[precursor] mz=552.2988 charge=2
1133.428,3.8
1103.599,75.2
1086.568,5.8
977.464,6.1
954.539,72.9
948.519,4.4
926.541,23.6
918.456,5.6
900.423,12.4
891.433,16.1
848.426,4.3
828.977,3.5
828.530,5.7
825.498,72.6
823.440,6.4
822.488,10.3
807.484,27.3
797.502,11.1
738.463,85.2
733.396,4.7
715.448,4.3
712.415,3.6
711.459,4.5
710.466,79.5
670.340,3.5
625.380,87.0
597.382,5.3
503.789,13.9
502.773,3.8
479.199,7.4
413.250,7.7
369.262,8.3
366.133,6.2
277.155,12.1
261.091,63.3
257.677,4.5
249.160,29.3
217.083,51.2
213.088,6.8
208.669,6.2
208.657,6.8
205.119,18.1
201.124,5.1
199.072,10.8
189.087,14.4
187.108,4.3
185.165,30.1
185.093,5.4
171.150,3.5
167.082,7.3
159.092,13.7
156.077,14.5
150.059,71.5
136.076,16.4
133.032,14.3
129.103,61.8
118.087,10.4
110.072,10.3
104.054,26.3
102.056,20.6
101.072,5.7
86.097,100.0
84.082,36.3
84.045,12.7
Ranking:
* LVRQQLSEM | 0.99
Modified residues: none; Molecular formula: C46H82N14O15S; Intensity explained: 68%; Backbone bonds with an ion: 7 of 8; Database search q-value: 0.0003; From protein: Ribosome-binding protein 1 (RRBP1, Q9P2E9); Residues: 1253-1261; Organism: Homo sapiens; Order not fixed by the main ion series: L1-V2
Peaks accounted for: imm. E-H2O at 84.045 | imm. L/I at 86.097 | imm. Q at 101.072 | imm. E at 102.056 | imm. M at 104.054 | y1 at 150.059 | a2 at 185.165 | int SE-CO at 189.087 | int SE-H2O at 199.072 | int LS at 201.124 | int SE at 217.083 | b4++ at 249.160 | y2-H2O at 261.091 | y3 at 366.133 | b3 at 369.262 | b7++ at 413.250 | a5 at 597.382 | b5 at 625.380 | a6 at 710.466 | b6 at 738.463 | a7 at 797.502 | b7-H2O at 807.484 | b7 at 825.498 | y7 at 891.433 | a8 at 926.541 | b8 at 954.539

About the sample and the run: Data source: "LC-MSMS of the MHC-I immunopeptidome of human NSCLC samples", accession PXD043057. Sample species: Homo sapiens. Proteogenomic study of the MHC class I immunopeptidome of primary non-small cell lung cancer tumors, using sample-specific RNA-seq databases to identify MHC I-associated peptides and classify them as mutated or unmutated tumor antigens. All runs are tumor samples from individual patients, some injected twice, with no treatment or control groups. Sample conditions: material: lung tumor tissue; clinical group: non-small cell lung carcinoma; extract: MHC class I immunoprecipitation (W6/32), eluted peptides. The peptides were measured without protease digestion. MS/MS acquired on orbitrap.